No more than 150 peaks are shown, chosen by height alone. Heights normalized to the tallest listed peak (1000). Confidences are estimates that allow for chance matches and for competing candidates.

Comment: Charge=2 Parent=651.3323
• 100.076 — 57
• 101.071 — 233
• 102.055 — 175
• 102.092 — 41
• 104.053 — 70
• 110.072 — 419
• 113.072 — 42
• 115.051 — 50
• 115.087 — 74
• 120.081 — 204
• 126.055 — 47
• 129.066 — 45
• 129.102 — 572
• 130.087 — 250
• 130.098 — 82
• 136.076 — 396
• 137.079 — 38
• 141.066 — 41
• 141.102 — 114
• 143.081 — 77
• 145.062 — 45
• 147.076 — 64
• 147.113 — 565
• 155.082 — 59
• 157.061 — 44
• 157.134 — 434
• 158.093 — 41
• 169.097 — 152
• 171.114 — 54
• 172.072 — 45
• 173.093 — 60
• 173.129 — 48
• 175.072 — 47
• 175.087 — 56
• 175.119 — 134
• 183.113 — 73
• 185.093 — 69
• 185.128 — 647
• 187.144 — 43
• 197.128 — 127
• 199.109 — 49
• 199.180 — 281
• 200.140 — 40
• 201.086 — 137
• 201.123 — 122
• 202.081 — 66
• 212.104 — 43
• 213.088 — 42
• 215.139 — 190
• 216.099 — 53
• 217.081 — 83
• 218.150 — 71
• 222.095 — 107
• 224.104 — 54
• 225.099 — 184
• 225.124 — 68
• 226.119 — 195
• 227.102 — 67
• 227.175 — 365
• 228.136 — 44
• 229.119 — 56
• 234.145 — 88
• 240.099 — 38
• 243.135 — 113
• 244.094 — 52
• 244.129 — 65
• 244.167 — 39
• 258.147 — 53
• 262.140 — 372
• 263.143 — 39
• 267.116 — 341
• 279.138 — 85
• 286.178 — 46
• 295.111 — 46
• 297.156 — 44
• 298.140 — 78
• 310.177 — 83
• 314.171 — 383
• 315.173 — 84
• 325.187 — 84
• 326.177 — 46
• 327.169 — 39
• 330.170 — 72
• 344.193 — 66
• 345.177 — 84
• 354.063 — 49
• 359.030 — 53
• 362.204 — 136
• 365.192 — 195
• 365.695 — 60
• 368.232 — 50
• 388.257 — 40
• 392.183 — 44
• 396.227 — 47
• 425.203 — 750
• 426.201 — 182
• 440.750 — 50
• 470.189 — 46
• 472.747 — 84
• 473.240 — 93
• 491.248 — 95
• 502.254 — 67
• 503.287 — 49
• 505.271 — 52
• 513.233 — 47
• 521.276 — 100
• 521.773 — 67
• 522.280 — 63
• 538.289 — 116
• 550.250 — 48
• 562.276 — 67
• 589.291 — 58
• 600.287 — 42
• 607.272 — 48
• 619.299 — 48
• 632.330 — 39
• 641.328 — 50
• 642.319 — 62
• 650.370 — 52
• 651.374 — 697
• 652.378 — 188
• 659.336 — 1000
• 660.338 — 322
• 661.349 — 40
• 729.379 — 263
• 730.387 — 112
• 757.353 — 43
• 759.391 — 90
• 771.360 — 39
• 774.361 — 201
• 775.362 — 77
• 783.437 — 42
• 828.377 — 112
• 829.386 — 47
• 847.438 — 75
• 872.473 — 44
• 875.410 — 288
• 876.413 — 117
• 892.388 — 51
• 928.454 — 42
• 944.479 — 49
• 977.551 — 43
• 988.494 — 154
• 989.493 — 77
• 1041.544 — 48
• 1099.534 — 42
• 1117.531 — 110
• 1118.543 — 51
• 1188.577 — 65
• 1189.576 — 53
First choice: IAELTDPAEQSK, almost certain
Mods: none
Monoisotopic mass: 1300.6511 Da
Mass error: -0.8 ppm
Explained peaks: 659.336 y6, 185.128 b2, 129.102 y1-H2O, 147.113 y1, 157.134 a2, 314.171 b3, 660.338 y6 13C, 875.410 y8, 130.087 y1-NH3, 101.071 immonium Q, 774.361 y7, 426.201 internal PAEQ, 102.055 immonium E, 988.494 y9, 362.204 y3, 876.413 y8 13C, 1117.531 y10, 491.248 y4, 473.240 y4-H2O, 234.145 y2, 345.177 y3-NH3, 315.173 b3 13C, 298.140 internal PAE, 989.493 y9 13C, 775.362 y7 13C, 330.170 y6^2, 344.193 y3-H2O, 1188.577 y11, 1189.576 y11 13C, 1118.543 y10 13C, 641.328 y6-H2O, 513.233 internal PAEQS, 286.178 a3, 1099.534 y10-H2O

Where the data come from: Species of origin: Drosophila melanogaster. Digestion was done with trypsin. Acquisition: HCD on Q Exactive.